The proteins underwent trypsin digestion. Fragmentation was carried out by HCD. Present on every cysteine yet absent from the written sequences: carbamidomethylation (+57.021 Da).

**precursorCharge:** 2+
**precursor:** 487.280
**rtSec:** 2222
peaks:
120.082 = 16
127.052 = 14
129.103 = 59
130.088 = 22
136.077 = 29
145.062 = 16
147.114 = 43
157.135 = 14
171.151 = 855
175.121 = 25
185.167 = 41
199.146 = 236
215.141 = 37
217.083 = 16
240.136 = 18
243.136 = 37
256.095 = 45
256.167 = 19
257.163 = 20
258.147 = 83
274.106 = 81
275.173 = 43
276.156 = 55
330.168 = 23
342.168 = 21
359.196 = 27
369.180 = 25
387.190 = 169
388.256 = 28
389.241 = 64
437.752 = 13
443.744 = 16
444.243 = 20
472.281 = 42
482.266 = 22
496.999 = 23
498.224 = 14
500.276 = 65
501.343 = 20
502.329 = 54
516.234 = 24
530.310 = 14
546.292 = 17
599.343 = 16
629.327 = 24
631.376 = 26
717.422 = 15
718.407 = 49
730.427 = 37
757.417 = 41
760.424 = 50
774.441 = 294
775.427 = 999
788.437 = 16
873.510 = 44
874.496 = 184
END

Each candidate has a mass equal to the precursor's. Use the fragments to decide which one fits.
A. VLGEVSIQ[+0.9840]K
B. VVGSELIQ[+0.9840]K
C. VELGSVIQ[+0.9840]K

B. Counting the matched b and y ions gives 5 for A, 11 for B and 5 for C.

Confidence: 90%
Fragment assignments:
internal GS-H2O: 127.052
y1-H2O: 129.103
y1-NH3: 130.088
internal GS: 145.062
y1: 147.114
a2: 171.151
b2: 199.146
internal EL-CO: 215.141
internal SE: 217.083
internal EL: 243.136
internal GSE-H2O: 256.095
b3: 256.167
y2-H2O: 258.147
internal GSE: 274.106
y2: 276.156
internal SEL: 330.168
internal GSEL: 387.190
y3: 389.241
y8(2+): 437.752
y4: 502.329
y5: 631.376
y6: 718.407
y7-H2O: 757.417
y7: 775.427
y8: 874.496